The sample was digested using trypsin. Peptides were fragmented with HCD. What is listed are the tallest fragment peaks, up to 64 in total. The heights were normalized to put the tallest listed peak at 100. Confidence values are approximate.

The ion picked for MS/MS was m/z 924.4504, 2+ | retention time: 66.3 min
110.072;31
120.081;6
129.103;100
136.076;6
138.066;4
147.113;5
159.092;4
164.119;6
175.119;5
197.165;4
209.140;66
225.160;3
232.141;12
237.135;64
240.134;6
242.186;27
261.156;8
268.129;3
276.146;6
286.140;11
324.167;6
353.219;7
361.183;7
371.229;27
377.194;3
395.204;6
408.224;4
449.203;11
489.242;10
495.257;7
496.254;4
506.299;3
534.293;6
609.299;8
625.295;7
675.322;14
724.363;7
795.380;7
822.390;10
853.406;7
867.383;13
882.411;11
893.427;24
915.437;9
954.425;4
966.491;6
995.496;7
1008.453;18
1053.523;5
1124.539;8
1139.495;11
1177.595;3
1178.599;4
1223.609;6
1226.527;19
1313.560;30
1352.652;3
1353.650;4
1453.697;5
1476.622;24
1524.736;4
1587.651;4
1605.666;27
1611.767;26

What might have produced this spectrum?
HVSATEVELSWNSFNK (prob. 0.99)

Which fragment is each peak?
110.07	imm H
120.08	imm F
129.10	y1-H2O
147.11	y1
159.09	imm W
209.14	a2
237.14	b2
261.16	y2
324.17	b3
377.19	b4-H2O
395.20	b4
408.22	y3
489.24	y8-H2O^2
495.26	y4
496.25	b5
609.30	y5
625.30	b6
724.36	b7
795.38	y6
853.41	b8
882.41	y7
915.44	parent-H2O^2
966.49	b9
995.50	y8
1053.52	b10
1124.54	y9
1223.61	y10
1352.65	y11
1353.65	b12
1453.70	y12
1524.74	y13
1611.77	y14

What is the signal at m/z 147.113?
The identity of the m/z 147.113 peak is y1: the last residue (K), charge 1+.

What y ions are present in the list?
y1, y2, y3, y4, y5, y6, y7, y8, y9, y10, y11, y12, y13 and y14.

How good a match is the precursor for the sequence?
The calculated m/z is 924.4498, so the error is +0.7 ppm.

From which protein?
Villin-like protein (VILL, O15195), residues 145 to 160.